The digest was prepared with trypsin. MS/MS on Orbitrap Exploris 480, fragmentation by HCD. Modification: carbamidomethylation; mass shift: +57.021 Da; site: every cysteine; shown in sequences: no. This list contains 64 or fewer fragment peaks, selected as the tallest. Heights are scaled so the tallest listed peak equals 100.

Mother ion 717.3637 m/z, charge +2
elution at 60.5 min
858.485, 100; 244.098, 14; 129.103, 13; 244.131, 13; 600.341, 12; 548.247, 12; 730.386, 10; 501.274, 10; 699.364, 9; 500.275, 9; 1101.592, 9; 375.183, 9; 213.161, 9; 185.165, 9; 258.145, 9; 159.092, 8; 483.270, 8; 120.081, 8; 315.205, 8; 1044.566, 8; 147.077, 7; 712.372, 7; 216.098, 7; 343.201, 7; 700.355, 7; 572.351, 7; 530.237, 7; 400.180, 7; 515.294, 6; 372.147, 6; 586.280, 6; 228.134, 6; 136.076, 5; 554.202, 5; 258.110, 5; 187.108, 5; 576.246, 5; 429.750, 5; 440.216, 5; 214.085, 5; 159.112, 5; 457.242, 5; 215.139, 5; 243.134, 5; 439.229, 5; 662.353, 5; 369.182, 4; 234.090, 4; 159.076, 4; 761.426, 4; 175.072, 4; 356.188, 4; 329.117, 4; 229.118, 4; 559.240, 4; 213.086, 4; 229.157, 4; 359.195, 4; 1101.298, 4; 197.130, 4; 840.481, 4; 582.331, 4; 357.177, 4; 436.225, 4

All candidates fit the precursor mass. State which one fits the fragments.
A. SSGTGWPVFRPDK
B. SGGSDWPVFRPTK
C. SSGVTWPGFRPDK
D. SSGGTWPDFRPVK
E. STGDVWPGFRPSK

Choice A, SSGTGWPVFRPDK.

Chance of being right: 99%
Peak labels: 858.485 y7; 129.103 y1-H2O; 244.131 y2-H2O; 548.247 a6; 1101.592 y9; 159.092 imm(W); 120.081 imm(F); 1044.566 y8; 147.077 a2; 216.098 int(GTG); 515.294 y4; 372.147 b5-H2O; 576.246 b6; 429.750 y7^2; 214.085 b3-H2O; 662.353 y5; 761.426 y6; 175.072 b2; 359.195 y3; 840.481 y7-H2O